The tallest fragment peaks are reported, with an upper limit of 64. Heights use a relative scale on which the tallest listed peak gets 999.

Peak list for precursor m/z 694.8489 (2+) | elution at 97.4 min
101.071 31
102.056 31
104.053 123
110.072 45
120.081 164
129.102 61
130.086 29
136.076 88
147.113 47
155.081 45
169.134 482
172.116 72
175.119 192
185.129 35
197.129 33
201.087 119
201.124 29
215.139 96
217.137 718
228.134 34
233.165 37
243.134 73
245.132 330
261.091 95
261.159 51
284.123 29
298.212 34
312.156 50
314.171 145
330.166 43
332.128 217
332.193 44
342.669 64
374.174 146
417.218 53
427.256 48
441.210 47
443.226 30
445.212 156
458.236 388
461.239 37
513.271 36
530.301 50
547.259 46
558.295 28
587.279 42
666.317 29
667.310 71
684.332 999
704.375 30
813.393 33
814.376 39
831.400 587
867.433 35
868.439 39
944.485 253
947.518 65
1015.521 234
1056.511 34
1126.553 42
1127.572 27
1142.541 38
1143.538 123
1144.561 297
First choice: LMEALFPEGPER
Match confidence: high, 99%
Modified residues: none
Intensity explained: 76%
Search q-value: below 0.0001
Organism: Mus musculus
Residues the ladder does not order: L1-M2, G9-E11
Marked peaks: y1 175.119, y4 458.236, y5 587.279, y6 684.332, y6^2 342.669, y7 831.400, y8 944.485, y9 1015.521, y10 1144.561, b2 245.132, b3 374.174, b4 445.212, b5 558.295, y4-NH3 441.210, y6-H2O 666.317, y6-NH3 667.310, y7-H2O 813.393, y7-NH3 814.376, y10-H2O 1126.553, a2 217.137, a4 417.218, a5 530.301, internal-GP 155.081, internal-AL 185.129, internal-EA 201.087, internal-LF-CO 233.165, internal-ME 261.091, internal-LF 261.159, internal-PEG 284.123, internal-EAL 314.171, internal-MEA 332.128, internal-EALF 461.239, imm. E 102.056, imm. M 104.053, imm. F 120.081

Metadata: Origin (species): Mus musculus. The study characterises ZNG1 (a COG0523 GTPase) as a zinc metallochaperone that activates the zinc metalloprotease METAP1 and regulates cellular zinc homeostasis. Mouse tissues from wild-type and Zng1 knockout mice, some fed a low-zinc diet, were analysed by shotgun and targeted or data-independent proteomics. Only a single wild-type run is deposited here. Proteolysis: trypsin. Fragmentation by HCD.